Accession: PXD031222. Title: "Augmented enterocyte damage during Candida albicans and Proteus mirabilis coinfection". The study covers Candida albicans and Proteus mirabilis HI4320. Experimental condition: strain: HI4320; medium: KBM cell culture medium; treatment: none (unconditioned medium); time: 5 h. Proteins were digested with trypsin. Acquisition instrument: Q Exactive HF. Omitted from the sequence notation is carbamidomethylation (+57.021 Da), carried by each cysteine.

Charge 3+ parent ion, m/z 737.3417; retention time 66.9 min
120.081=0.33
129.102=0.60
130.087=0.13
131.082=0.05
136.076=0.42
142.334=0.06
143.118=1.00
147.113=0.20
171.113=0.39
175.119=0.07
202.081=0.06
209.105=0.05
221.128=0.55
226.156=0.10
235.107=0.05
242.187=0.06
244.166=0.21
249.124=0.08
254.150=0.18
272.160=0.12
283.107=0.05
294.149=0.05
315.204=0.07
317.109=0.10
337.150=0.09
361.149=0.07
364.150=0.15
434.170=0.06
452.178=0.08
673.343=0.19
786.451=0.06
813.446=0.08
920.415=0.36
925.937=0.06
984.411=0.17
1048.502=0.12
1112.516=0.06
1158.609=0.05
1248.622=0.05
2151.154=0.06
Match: GITFDSGGYSIKPSSSMNSM(ox)K
Confidence in the match: uncertain
Other candidates: GITFDSGGYSIKPSSSM(ox)NSMK - outside chance
The site of the modification is ambiguous.
Measured neutral mass: 2209.003 Da
Assignments for the leading candidate:
ion	m/z
immonium F	120.08
y1-H2O+	129.10
y1-NH3+	130.09
immonium Y	136.08
a2+	143.12
y1+	147.11
b2+	171.11
internal-NS	202.08
internal-TF-CO	221.13
internal-KP	226.16
internal-IK	242.19
a3+	244.17
internal-TF	249.12
b3-H2O+	254.15
b3+	272.16
y2+	294.15
internal-DSGG	317.11
y3-NH3+	364.15
y9-CH4SO+	920.42
y9+	984.41
y10+	1112.52
y12-CH4SO+	1248.62